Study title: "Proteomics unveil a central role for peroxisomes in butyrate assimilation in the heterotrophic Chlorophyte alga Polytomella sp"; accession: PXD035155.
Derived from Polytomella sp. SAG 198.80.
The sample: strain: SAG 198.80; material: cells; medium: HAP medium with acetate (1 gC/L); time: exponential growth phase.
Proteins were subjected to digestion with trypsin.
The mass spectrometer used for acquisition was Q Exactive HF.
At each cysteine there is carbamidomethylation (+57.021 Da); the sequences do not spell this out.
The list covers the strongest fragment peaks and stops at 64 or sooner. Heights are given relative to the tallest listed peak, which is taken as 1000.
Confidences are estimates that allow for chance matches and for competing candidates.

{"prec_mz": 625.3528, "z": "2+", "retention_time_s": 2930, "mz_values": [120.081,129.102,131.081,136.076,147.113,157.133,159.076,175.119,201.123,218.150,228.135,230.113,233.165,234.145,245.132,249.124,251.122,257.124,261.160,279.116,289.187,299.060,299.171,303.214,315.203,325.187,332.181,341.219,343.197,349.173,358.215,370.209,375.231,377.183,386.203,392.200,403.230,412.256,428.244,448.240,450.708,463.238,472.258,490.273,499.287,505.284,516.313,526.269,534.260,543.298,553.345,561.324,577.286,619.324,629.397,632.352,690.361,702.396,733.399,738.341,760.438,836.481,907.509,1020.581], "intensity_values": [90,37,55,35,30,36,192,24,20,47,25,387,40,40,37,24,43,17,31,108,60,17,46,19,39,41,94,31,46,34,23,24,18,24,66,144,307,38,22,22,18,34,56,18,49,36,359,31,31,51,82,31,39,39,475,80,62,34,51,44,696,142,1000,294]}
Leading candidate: SAALFMIINAAK
Probability correct: 99%
Theoretical neutral mass: 1248.6900 Da
Source protein: T-complex protein 1 subunit zeta (PPAR00522_LOCUS15288, A0A7S0VF85)
Measured neutral mass: 1248.691 Da
Residues the ladder does not order: S1-A2
Ions assigned:
F immonium	120.081
y1-18	129.102
a2	131.081
y1	147.113
b2	159.076
y2-17	201.123
y2	218.150
int. IN	228.135
b3	230.113
int. LF-28	233.165
int. MI	245.132
int. FM-28	251.122
int. NAA	257.124
int. LF	261.160
int. FM	279.116
y3	289.187
int. INA	299.171
y6^2	315.203
b4-18	325.187
int. IIN	341.219
b4	343.197
int. MII	358.215
int. INAA	370.209
y4-17	386.203
int. LFM	392.200
y4	403.230
int. IINA	412.256
int. ALFM	463.238
b5-18	472.258
y5-17	499.287
int. LFMI	505.284
y5	516.313
y6	629.397
y7	760.438
y8	907.509
y9	1020.581